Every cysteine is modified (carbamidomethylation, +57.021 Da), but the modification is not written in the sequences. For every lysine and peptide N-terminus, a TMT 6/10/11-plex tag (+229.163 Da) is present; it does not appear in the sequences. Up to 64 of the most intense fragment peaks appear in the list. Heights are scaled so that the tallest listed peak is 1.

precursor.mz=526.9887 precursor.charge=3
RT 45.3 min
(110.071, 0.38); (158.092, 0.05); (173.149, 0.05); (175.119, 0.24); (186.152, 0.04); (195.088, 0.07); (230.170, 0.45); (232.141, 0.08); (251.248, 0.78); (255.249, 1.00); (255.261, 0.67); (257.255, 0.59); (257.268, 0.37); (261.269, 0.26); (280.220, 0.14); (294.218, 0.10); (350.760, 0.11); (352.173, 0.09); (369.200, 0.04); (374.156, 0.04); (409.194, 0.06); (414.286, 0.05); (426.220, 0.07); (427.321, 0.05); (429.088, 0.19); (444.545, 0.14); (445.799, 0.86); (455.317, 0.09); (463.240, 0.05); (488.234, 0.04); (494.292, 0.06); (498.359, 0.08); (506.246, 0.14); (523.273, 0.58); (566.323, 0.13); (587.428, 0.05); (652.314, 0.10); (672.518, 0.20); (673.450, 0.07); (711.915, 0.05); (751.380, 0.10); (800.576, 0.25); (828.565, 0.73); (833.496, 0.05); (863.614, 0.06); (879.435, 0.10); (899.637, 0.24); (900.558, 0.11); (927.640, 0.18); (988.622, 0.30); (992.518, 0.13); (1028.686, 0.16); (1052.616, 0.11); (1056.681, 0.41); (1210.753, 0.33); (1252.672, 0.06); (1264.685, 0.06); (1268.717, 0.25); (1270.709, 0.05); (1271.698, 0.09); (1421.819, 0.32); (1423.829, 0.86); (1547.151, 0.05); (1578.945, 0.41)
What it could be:
1. KLQVEPGHGR (0.99)
PTMs: only the fixed ones | Molecular formula: C64[13C]8H121N19[15N]2O18 | Mass error: +2.2 ppm | Matched intensity: 40% | Cleavages seen: 9 of 9 | Source protein: Dihydropyrimidinase (A0A3Q2CQB2) | Residues the ladder does not order: none
Identified fragments: {"imm. H": 110.071, "y_1-NH3": 158.092, "y_1": 175.119, "whole tag": 230.170, "y_2": 232.141, "b_1^2+": 294.218, "b_2^2+": 350.760, "y_3-NH3": 352.173, "y_3": 369.200, "y_4-NH3": 409.194, "y_4": 426.220, "b_4-H2O^2+": 455.317, "y_5-NH3": 506.246, "y_5": 523.273, "b_1": 587.428, "y_6": 652.314, "a_2": 672.518, "y_7": 751.380, "a_3": 800.576, "b_3": 828.565, "y_8": 879.435, "b_4": 927.640, "y_9": 992.518, "a_5": 1028.686, "b_5": 1056.681, "b_7": 1210.753, "prec": 1578.945}

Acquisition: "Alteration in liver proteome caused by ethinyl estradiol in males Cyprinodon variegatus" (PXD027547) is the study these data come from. Sample species: Cyprinodon variegatus. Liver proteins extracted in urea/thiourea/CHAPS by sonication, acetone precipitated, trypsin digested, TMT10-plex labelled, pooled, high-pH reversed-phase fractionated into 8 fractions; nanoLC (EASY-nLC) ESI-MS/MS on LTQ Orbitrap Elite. Experimental condition: run type: fraction series; material: liver; sex: male; TMT mix: 5 ethinyl estradiol 100 ng/L pools and 5 solvent control (DMSO) pools; time: 7 days exposure. Peptides were produced with trypsin as the protease. Instrument used: LTQ Orbitrap Elite.